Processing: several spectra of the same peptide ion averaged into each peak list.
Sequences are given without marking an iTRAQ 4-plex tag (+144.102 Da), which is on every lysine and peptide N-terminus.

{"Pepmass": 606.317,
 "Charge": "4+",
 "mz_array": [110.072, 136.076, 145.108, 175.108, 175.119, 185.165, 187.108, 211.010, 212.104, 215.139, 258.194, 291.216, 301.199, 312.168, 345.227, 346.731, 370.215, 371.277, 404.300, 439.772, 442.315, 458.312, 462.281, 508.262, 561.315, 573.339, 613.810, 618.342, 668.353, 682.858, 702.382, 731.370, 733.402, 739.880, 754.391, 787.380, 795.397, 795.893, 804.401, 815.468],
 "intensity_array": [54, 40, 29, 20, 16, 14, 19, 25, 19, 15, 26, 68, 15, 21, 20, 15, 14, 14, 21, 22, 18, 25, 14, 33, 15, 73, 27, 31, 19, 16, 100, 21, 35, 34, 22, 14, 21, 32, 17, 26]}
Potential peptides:
1. SLLDELENENNEWKEK (very high)
Molecular formula: C97[13C]9H168N25[15N]3O36 | Intensity explained: 52%
Annotation: 702.382: b(5) | 573.339: b(4) | 291.216: y(1) | 739.880: y(9)++ | 795.893: y(10)-NH3++ | 618.342: y(7)++ | 145.108: intact tag | 815.468: b(6) | 458.312: b(3) | 439.772: y(4)++ | 731.370: y(9)-NH3++ | 795.397: y(10)-H2O++ | 345.227: b(2) | 804.401: y(10)++ | 682.858: y(8)++ | 561.315: y(6)++ | 346.731: y(3)++

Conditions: Species sampled: Plasmodium falciparum. Fragmented using HCD.